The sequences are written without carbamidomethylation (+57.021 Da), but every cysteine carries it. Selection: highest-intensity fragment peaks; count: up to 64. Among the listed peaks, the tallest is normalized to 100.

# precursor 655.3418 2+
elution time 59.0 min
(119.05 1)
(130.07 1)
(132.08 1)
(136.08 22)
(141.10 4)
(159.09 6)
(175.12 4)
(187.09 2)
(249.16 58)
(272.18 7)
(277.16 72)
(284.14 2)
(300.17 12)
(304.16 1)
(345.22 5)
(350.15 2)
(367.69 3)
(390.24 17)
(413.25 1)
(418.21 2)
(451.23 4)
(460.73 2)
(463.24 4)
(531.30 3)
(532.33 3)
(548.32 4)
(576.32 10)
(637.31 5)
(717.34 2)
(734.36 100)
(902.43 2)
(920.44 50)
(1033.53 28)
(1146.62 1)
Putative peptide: YLIWPWFER
Posterior probability: 80%
Also possible: YLLWPWFER (confidence 15%)
What each peak is (top candidate):
175.12 y1
304.16 y2
451.23 y3
637.31 y4
734.36 y5
367.69 y5^2
920.44 y6
460.73 y6^2
1033.53 y7
1146.62 y8
277.16 b2
390.24 b3
576.32 b4
717.34 y5-NH3
902.43 y6-H2O
249.16 a2
548.32 a4
272.18 int IW-CO
284.14 int WP
300.17 int IW
413.25 int LIW
136.08 imm(Y)
159.09 imm(W)

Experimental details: Source organism: Homo sapiens. MS2 fragmentation method: HCD.